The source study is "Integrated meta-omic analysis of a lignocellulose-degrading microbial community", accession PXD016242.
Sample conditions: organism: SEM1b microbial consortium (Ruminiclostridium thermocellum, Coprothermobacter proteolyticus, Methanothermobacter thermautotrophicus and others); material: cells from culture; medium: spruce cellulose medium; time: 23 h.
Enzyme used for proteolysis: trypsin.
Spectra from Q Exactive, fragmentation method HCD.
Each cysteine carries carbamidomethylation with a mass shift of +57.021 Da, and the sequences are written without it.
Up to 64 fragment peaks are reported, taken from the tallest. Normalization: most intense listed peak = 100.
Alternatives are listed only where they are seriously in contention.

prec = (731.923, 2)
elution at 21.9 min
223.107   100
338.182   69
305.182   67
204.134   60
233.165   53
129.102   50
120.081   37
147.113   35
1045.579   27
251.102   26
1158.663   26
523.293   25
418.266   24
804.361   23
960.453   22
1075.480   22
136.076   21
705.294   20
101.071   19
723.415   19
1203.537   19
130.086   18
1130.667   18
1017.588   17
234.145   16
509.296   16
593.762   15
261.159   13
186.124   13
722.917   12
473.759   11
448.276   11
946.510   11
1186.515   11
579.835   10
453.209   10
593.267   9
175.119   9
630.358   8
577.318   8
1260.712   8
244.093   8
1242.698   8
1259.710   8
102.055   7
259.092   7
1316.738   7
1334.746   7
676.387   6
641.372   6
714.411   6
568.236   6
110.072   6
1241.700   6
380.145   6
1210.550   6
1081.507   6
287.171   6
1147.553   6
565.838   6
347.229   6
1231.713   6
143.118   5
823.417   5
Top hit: KIRNEFTGVLTGK
How sure: almost certain
PTMs: none
Chemical formula: C65H111N19O19
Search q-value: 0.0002
Protein match: Glutamate dehydrogenase (Cthe_0374, A3DCD3)
Fragment ions: imm E (102.06); imm F (120.08); y1-18 (129.10); y1-17 (130.09); y1 (147.11); y2-18 (186.12); y2 (204.13); y3-18 (287.17); y3 (305.18); y4 (418.27); b8(2+) (473.76); b9(2+) (523.29); b10(2+) (579.84); b11(2+) (630.36); b5 (641.37); p-18(2+) (722.92); p-17(2+) (723.42); b8 (946.51); a9 (1017.59); b9 (1045.58); a10 (1130.67); b10 (1158.66); a11 (1231.71); b11-18 (1241.70); b11-18 13C (1242.70); b11 (1259.71); b11 13C (1260.71); b12 (1316.74); y12 (1334.75)